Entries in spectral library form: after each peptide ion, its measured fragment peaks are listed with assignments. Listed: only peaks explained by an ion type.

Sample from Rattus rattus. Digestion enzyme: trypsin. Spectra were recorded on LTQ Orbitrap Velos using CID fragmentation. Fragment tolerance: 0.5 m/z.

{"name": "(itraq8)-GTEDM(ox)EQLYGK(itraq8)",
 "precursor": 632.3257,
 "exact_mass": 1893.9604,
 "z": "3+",
 "moz": [362.45,434.44,451.36,452.46,463.32,508.36,509.36,556.22,592.30,671.48,672.47,694.43,707.52,784.58,785.67,854.56,983.59,1111.56,1112.53],
 "i": [913,357,2849,472,326,9999,1012,731,762,5659,1572,820,304,1059,402,618,283,1816,1216],
 "annotation": ["b1","y1-NH3","y1","y1 M+1","b2","y2","y2 M+1","b7^2+","b3","y3","y3 M+1","b9^2+","b4","y4","y4 M+1","b5","b6","b7","b7 M+1"]}
Match probability: 99%

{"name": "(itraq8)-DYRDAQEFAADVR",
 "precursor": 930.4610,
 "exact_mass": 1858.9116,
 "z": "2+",
 "moz": [274.21,420.28,678.49,679.45,721.07,789.52,794.18,854.57,855.53,1006.60,1007.65,1053.66,1121.53,1122.57,1154.60,1182.52,1183.57,1422.75,1440.70,1441.75,1471.76,1472.83,1568.69,1569.79,1586.70,1587.72,1685.78,1686.77],
 "i": [3530,1842,1155,412,5556,294,1916,2551,640,2776,996,322,1030,538,267,1053,491,356,1148,712,377,249,611,709,9999,6469,371,401],
 "annotation": ["y2","b1","y6","y6 M+1","y12^2+","y7-H2O","b11^2+","b4","b4 M+1","y9","y9 M+1","b6","y10","y10 M+1","a7","b7","b7 M+1","y12-H2O","y12","y12 M+1","b10","b10 M+1","b11-H2O","b11-NH3","b11","b11 M+1","b12","b12 M+1"]}
Match probability: 99%

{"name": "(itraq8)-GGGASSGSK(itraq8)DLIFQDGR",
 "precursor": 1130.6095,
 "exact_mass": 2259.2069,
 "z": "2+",
 "moz": [476.34,529.35,1297.78,1298.73,1713.95,1715.01,1784.92,1913.92],
 "i": [1906,2137,1621,1308,3756,4271,6013,9999],
 "annotation": ["b3","b4-H2O","b9","b9 M+1","y13","y13 M+1","y14","b14"]}
Match probability: 99%

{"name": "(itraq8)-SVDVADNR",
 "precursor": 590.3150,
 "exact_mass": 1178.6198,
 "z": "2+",
 "moz": [272.18,289.21,345.24,392.40,458.25,473.42,475.26,491.37,556.28,557.33,606.37,607.45,689.38,705.43,776.53,788.55,789.47,873.62,874.72,891.53,892.50],
 "i": [3335,9999,662,688,529,706,707,750,644,1166,5366,1255,1234,1350,632,1344,499,1150,771,9237,3108],
 "annotation": ["y2-NH3","y2","y6^2+","b1","y4-NH3","b2-H2O","y4","b2","y5-H2O","y5-NH3","b3","b3 M+1","y6","b4","b5","y7","y7 M+1","b6-H2O","b6-H2O M+1","b6","b6 M+1"]}
Match probability: 99%